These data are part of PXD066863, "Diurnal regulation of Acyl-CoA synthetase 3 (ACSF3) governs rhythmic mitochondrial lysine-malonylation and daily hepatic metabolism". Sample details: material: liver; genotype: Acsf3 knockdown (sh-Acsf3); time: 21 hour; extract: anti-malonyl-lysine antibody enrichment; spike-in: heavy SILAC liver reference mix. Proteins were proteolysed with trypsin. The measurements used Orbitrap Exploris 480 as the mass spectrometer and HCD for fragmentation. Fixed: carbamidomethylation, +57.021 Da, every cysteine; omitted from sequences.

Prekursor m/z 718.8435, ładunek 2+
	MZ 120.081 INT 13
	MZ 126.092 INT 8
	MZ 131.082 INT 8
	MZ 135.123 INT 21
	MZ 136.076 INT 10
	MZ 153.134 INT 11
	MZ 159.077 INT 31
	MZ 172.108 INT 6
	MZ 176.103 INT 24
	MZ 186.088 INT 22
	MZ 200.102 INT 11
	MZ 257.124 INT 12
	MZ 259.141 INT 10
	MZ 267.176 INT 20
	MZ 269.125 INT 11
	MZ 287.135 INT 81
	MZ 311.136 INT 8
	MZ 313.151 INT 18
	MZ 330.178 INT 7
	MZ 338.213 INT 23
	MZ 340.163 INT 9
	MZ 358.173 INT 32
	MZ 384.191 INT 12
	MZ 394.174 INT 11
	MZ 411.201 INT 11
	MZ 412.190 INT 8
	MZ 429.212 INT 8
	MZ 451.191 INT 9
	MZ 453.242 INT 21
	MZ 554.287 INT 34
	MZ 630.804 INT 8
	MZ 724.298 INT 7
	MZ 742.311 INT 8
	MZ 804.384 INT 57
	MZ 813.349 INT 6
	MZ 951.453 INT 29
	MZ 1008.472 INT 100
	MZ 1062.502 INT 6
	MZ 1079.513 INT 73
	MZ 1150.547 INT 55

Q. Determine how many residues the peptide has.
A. It has 14 residues.

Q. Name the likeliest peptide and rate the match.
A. TGQAAGFSYTDANK[Label:13C(6)]
Confidence in the match: near certain

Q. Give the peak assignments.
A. 153.134: y1, 267.176: y2, 338.213: y3, 453.242: y4, 554.287: y5, 804.384: y7, 951.453: y8, 1008.472: y9, 1079.513: y10, 1150.547: y11, 159.077: b2, 287.135: b3, 358.173: b4, 429.212: b5, 135.123: y1-H2O, 630.804: y12-H2O++, 269.125: b3-H2O, 340.163: b4-H2O, 411.201: b5-H2O, 131.082: a2, 259.141: a3, 330.178: a4, 172.108: internal QA-CO, 186.088: internal GQ, 200.102: internal QA, 257.124: internal GQA, 120.081: imm F, 136.076: imm Y

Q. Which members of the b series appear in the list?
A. b2, b3, b4 and b5.